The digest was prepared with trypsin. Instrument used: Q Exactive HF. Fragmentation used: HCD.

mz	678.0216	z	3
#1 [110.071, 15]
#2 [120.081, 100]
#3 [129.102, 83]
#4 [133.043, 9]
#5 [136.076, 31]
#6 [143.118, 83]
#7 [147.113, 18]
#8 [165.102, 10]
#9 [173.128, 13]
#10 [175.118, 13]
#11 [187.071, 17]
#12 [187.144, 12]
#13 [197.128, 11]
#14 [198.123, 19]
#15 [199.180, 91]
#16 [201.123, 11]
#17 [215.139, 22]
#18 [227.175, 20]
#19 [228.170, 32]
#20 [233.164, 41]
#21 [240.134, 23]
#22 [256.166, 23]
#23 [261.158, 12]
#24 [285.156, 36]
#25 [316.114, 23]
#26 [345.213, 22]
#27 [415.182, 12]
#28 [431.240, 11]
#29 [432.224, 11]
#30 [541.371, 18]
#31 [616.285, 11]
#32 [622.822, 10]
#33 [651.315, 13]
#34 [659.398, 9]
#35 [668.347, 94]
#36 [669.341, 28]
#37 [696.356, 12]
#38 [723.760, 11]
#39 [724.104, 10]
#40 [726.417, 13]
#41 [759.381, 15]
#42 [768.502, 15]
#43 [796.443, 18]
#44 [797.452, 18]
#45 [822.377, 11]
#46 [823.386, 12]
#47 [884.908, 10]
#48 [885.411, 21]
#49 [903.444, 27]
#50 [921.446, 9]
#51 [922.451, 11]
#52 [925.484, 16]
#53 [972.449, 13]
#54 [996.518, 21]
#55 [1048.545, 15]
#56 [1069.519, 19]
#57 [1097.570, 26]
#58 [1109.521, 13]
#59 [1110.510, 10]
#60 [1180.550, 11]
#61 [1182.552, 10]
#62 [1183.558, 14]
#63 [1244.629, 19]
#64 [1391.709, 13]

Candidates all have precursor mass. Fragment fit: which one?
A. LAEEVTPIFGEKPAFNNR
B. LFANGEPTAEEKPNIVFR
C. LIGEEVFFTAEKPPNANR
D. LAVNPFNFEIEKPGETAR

Answer: C

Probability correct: 99%
Fragment ions: immonium F at 120.081 | y1 at 175.118 | a2 at 199.180 | b2 at 227.175 | internal GEE at 316.114 | internal GEEV at 415.182 | y11++ at 622.822 | y6-NH3 at 651.315 | y6 at 668.347 | y12++ at 696.356 | y7 at 796.443 | y7 M+1 at 797.452 | y16++ at 903.444 | y8 at 925.484 | y9 at 996.518 | y10 at 1097.570 | y11 at 1244.629 | y12 at 1391.709